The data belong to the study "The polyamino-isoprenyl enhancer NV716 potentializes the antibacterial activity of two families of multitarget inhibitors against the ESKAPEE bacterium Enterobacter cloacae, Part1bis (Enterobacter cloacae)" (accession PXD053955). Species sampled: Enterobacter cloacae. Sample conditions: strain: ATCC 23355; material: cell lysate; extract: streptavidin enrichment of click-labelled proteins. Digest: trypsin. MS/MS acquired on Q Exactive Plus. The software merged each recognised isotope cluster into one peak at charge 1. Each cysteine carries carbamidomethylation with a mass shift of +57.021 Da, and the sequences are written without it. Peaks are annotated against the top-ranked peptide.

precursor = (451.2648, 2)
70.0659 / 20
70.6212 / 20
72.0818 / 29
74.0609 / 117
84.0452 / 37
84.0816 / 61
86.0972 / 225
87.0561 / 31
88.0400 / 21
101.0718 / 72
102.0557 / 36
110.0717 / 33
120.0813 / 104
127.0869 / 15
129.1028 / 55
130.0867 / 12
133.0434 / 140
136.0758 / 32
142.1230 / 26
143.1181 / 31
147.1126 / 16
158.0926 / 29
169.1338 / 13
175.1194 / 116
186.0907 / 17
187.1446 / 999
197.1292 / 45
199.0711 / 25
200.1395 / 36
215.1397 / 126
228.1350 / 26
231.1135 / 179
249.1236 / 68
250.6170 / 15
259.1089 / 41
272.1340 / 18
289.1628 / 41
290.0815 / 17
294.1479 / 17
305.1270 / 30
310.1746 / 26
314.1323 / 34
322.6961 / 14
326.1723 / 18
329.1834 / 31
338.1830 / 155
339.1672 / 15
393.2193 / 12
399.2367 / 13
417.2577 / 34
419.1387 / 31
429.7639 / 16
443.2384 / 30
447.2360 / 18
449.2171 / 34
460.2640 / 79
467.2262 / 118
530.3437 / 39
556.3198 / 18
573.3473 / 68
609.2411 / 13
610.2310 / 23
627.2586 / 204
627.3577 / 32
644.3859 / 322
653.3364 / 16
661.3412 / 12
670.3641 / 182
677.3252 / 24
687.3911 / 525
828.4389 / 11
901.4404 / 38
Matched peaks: 175.12 [y1], 289.16 [y2], 460.26 [y3], 573.35 [y4], 687.39 [y5], 215.14 [b2], 329.18 [b3], 158.09 [y1-NH3], 272.13 [y2-NH3], 443.24 [y3-NH3], 556.32 [y4-NH3], 670.36 [y5-NH3], 197.13 [b2-H2O], 74.06 [a1], 187.14 [a2], 200.14 [internal IN-CO], 228.14 [internal IN], 399.24 [internal NLK(carb)], 86.10 [L/I immonium], 87.06 [N immonium]
Top candidate: TINLK(carb)NR
Certainty: 90%
Next best: none found
Explained intensity: 53%; Bond coverage: 5 of 6; Stretches of unproven order: T1-I2